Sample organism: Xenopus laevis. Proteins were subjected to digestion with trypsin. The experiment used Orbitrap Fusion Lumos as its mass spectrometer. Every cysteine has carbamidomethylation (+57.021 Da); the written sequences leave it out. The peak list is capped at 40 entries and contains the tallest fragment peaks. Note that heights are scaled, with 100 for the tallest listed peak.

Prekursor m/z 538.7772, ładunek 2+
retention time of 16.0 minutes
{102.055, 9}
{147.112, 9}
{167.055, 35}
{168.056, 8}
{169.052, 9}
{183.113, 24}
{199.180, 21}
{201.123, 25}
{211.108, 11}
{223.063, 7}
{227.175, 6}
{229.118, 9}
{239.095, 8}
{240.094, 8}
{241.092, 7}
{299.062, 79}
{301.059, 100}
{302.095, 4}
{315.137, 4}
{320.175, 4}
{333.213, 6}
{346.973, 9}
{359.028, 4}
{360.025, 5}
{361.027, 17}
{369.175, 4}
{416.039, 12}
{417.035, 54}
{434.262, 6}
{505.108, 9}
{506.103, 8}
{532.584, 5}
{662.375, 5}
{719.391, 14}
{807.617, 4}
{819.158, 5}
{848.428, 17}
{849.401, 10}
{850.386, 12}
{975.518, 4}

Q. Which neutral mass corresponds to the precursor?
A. The calculation (m/z − 1.00728) × 2 returns 1075.540 Da.

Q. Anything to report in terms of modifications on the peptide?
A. No, none.

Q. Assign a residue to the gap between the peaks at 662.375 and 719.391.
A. The spacing comes out at 57.016. That corresponds to glycine (G), residue mass 57.021.

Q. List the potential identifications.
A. {"EVEGDITSVK": "confident"}

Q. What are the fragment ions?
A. 147.112 is y1, 333.213 is y3, 434.262 is y4, 662.375 is y6, 719.391 is y7, 848.428 is y8, 229.118 is b2, 211.108 is b2-H2O, 102.055 is a1, 201.123 is a2

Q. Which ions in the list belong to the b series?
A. b2.

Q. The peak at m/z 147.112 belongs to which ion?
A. m/z 147.112 is identified as y1, representing the last residue (K), charge 1+.

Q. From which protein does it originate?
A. T-complex protein 1 subunit theta (cct8.L, A0A8J0UAE2), residues 226 to 235; it is shared, with other genes numbering 1.

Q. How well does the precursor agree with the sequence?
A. Using the theoretical m/z of 538.7771, one obtains an error of +0.1 ppm.